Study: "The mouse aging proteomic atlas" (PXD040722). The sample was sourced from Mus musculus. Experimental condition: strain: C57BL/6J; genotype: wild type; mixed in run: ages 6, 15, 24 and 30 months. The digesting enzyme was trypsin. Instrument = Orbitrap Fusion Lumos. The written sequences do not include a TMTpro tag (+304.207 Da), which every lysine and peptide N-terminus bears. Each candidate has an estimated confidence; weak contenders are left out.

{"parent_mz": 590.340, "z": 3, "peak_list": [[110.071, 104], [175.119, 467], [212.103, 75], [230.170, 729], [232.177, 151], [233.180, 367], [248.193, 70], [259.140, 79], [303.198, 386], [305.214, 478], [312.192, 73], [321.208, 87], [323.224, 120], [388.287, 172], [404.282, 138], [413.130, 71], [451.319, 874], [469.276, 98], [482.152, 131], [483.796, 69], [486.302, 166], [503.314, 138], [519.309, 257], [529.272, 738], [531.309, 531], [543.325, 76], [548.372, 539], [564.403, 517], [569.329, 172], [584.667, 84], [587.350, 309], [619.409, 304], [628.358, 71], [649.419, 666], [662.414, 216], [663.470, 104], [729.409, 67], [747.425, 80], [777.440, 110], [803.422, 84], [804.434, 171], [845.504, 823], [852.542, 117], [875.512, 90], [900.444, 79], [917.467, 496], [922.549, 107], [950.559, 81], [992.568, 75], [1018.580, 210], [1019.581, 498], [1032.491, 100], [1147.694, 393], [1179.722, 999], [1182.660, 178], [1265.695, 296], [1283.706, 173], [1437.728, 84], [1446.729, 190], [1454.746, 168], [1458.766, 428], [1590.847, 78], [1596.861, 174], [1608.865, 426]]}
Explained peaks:
- 175.119: y1
- 486.302: y4
- 587.350: y5
- 803.422: y7
- 917.467: y8
- 1032.491: y9
- 852.542: b2
- 483.796: b3^2
- 1182.660: b5
- 1283.706: b6
- 747.425: b8^2
- 259.140: y2-NH3
- 469.276: y4-NH3
- 900.444: y8-NH3
- 1265.695: b6-H2O
- 584.667: parent-NH3^3
- 305.214: whole tag
Likeliest peptide: KDNSETPLTR (secure, 99%)
Modifications: only the fixed ones
Elemental formula: C63[13C]14H131N17[15N]4O25
Calculated monoisotopic mass: 1767.9976 Da
Share of listed intensity explained: 20%
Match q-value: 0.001
From protein: Ladinin-1 (Lad1, P57016)
Measured neutral mass: 1767.998 Da